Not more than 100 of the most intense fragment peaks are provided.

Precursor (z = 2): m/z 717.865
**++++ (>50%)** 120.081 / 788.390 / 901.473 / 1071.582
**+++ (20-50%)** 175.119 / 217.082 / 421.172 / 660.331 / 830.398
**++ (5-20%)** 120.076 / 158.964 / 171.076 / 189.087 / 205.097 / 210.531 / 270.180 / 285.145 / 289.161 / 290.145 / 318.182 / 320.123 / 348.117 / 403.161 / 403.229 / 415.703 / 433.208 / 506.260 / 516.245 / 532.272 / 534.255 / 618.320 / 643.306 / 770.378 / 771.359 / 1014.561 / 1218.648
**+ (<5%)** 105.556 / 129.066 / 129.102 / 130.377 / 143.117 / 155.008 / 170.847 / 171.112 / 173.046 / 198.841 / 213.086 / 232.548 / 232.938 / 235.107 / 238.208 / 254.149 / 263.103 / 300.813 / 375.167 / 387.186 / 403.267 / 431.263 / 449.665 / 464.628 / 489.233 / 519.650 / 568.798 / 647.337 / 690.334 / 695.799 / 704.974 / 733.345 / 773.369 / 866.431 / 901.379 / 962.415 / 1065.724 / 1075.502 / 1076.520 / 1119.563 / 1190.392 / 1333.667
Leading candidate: TDFGLIQQELDR (99%)
Modifications: none | Chemical formula: C62H99N17O22 | Matched intensity: 72% | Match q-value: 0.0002 | Protein: Uncharacterized protein (NVIE_022400, A0A060HSR2) | Location: 79-90 | Organism: Nitrososphaera viennensis | Precursor neutral mass: 1433.715 Da
Peak labels: 175.119 is y1; 290.145 is y2; 403.229 is y3; 532.272 is y4; 660.331 is y5; 788.390 is y6; 901.473 is y7; 1014.561 is y8; 1071.582 is y9; 1218.648 is y10; 1333.667 is y11; 217.082 is b2; 421.172 is b4; 534.255 is b5; 647.337 is b6; 643.306 is y5-NH3; 770.378 is y6-H2O; 771.359 is y6-NH3; 403.161 is b4-H2O; 516.245 is b5-H2O; 189.087 is a2; 506.260 is a5; 143.117 is internal-GL-CO; 171.112 is internal-GL; 205.097 is internal-FG; 235.107 is internal-DF-CO; 263.103 is internal-DF; 318.182 is internal-FGL; 320.123 is internal-DFG; 431.263 is internal-FGLI; 433.208 is internal-DFGL; 120.081 is imm. F

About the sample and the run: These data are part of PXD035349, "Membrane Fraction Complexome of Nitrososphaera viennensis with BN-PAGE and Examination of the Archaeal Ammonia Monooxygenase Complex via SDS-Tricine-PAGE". Sample from Nitrososphaera viennensis EN76. Recorded for this sample: strain: EN76; material: membrane fraction; medium: freshwater medium with ammonium chloride and pyruvate; setting: continuous bioreactor culture; extract: n-dodecyl-beta-D-maltoside solubilised membrane proteins, gel bands. Digest: trypsin. Mass spectrometer: Q Exactive HF. Charge deconvolution was applied to those fragments whose charge was readable.